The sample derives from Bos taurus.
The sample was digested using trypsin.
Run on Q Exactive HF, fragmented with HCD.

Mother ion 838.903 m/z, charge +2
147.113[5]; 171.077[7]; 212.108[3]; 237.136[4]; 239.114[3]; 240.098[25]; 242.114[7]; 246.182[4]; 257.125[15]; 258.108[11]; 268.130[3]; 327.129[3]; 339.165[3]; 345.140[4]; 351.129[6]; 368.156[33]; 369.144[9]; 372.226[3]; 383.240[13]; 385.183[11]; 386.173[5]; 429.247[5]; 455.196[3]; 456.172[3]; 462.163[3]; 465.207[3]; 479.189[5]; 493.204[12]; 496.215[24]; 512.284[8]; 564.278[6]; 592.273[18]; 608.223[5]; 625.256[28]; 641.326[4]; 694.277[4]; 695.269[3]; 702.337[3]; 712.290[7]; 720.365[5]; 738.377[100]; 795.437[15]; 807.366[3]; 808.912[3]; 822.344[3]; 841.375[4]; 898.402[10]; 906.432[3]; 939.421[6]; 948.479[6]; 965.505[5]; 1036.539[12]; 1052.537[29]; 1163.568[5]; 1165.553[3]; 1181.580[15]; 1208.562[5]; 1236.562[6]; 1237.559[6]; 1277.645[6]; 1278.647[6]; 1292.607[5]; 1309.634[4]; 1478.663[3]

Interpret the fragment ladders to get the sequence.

For the precursor at m/z 838.903 in charge state 2+, the neutral mass is 1675.791 Da.

y series | from C-terminus | start H2O + H+ (19.018):
y1 147.113: +128.095 = K
y2 246.182: +99.069 = V
y3 383.240: +137.058 = H
y4 512.284: +129.044 = E
y5 641.326: +129.042 = E
y6 738.377: +97.051 = P
y8 965.505: +227.128 = a gap consistent with A + R, or L/I + N, or Q + V
y9 1052.537: +87.032 = S
y10 1181.580: +129.043 = E
y11 1309.634: +128.054 = Q
Step from the last y ion to MH+: 367.16 = residues not identified by this step

The b series is read from the N-terminus and starts from a proton (1.007):
b 240.098: +239.091 = residues not identified by this step
b 368.156: +128.058 = Q
b 496.215: +128.059 = Q
b 625.256: +129.041 = E
b 712.290: +87.034 = S
b 939.421: +227.131 = a gap consistent with A + R, or L/I + N, or Q + V

These steps get as far as {239.091}QQES{227.131}PEEHVK, leaving the gaps open.

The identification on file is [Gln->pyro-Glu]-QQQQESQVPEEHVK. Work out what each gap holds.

[Gln->pyro-Glu]-QQ accounts for the 239.091 gap (calc. 239.091).
QV accounts for the 227.131 gap (calc. 227.127).
Calculated mass 1675.780 Da; observed 1675.791 Da.

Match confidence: 99%
What each peak is:
y6 738.377
b3 368.156
y9 1052.537
b5 625.256
b2 240.098
b4 496.215
int(PEEHV) 592.273
y10 1181.580
int(QQ) 257.125
y3 383.240
int(PEEH) 493.204
int(QE) 258.108
int(QQQ) 385.183
y4 512.284
b6 712.290
b3-NH3 351.129
y8-NH3 948.479
b8 939.421
y1 147.113
y8 965.505
b4-NH3 479.189
y6-H2O 720.365
y11-NH3 1292.607
y10-H2O 1163.568
y11 1309.634
b6-H2O 694.277
int(QES) 345.140
y2 246.182
int(HV) 237.136
y5 641.326
b6-NH3 695.269
b7-H2O 822.344
int(QES-H2O) 327.129